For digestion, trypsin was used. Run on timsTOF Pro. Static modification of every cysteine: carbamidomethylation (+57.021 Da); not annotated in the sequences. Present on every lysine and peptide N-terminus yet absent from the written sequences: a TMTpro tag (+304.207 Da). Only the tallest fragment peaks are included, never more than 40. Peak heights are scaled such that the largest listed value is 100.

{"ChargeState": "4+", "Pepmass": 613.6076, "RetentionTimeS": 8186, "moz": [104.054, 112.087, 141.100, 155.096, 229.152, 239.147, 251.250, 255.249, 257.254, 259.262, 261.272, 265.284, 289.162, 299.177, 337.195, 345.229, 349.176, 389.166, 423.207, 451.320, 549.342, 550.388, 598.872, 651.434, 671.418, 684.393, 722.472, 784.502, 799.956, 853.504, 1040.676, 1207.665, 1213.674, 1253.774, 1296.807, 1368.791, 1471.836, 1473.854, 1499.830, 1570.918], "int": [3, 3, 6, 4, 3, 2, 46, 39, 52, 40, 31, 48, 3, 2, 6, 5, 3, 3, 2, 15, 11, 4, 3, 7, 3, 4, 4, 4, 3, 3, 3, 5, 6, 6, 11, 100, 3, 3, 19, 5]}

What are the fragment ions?
104.054 (immonium M), 112.087 (immonium R-NH3), 451.320 (y1), 549.342 (b8++), 550.388 (y2), 598.872 (b9++), 651.434 (y3), 671.418 (b3-NH3), 722.472 (y4), 784.502 (b4-NH3), 799.956 (b13++), 853.504 (y5), 1253.774 (b10), 1368.791 (b11), 1471.836 (a12), 1499.830 (b12)

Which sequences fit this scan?
#1 LNRLPAAGVGDMVMATVK, 0.99

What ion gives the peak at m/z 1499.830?
The annotation at m/z 1499.830 is b12, which stands for the first 12 residues (LNRLPAAGVGDM), charge 1+.

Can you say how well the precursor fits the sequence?
Calculated m/z 613.6072 implies an error of +0.6 ppm.